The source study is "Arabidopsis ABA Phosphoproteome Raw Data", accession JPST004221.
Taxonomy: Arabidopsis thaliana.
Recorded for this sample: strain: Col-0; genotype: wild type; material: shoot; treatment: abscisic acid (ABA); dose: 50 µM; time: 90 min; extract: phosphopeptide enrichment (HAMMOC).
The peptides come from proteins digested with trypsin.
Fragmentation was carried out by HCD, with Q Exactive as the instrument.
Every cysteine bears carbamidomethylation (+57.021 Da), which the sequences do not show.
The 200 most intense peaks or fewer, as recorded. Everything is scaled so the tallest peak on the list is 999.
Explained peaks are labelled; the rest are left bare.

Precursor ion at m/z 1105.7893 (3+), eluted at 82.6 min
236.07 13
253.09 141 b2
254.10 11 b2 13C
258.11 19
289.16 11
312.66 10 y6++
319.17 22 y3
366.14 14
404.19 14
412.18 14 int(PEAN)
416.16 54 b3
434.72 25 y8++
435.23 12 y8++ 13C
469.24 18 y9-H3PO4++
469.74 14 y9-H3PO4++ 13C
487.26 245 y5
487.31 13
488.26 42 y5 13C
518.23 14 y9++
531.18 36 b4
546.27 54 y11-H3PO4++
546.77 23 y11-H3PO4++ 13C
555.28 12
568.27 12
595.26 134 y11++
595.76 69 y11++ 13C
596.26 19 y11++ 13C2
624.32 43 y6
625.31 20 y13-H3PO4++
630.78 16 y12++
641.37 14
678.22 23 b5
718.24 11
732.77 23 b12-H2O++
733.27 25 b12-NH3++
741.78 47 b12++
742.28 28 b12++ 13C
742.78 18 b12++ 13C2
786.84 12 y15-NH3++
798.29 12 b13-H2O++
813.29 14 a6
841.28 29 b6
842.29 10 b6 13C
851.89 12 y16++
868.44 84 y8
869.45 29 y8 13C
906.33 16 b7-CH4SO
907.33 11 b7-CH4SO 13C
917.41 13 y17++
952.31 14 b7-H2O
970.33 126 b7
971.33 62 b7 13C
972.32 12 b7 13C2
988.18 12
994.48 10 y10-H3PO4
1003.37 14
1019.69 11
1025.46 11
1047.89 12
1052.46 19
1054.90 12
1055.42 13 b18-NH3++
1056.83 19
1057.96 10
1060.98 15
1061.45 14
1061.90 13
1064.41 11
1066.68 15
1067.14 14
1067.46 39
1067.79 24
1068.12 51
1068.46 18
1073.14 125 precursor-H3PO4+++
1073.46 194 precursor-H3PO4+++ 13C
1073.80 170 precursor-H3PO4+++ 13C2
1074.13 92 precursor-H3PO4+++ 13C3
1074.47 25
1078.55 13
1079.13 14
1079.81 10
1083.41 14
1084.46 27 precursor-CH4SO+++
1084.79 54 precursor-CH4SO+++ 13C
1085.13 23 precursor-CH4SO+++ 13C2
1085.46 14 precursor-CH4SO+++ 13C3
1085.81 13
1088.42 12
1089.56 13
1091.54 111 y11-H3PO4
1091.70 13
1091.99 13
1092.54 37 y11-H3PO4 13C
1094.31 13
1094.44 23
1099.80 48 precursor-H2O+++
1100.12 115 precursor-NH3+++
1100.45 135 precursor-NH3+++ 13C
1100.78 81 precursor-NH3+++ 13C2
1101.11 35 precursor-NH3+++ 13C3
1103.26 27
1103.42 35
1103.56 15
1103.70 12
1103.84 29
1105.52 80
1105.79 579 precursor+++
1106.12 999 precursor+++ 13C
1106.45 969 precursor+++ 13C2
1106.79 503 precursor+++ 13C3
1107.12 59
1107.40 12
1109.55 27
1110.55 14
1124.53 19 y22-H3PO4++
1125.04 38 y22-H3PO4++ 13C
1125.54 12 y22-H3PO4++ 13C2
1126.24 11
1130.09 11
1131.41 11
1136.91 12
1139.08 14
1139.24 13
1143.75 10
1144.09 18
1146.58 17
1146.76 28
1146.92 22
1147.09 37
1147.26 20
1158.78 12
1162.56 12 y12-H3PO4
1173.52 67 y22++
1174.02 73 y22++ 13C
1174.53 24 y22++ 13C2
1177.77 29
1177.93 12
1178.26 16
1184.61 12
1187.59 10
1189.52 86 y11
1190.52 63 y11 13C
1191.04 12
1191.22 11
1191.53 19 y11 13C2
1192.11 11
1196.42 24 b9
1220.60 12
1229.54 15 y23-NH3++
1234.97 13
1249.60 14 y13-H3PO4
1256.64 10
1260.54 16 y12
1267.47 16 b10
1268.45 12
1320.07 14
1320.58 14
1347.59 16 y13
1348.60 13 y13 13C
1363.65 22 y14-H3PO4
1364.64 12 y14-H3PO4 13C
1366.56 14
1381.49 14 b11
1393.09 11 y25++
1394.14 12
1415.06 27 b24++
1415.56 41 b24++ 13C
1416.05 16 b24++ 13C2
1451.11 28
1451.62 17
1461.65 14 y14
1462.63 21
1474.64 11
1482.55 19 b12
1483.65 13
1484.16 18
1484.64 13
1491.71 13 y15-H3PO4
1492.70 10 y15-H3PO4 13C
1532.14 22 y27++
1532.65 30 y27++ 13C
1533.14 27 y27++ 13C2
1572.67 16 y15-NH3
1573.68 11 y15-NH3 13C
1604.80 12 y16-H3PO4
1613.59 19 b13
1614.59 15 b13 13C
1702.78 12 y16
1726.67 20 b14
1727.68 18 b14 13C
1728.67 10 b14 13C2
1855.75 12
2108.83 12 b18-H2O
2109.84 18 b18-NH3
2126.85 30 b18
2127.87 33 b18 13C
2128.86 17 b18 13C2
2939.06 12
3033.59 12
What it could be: {"DHYDM[+15.9949]YEPEANTMLQNSAPGS[+79.9663]PFHPAGSR": "99%"}
Elemental formula: C138H200N39O51PS2
Mass error: +0.8 ppm
Share of listed intensity explained: 82%
Bonds covered: 21 of 28
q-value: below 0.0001
Observed mass: 3314.346 Da
Order not shown by the fragments: D1-H2, P8-E9, P19-G20, P22-F23, P25-A26, G27-R29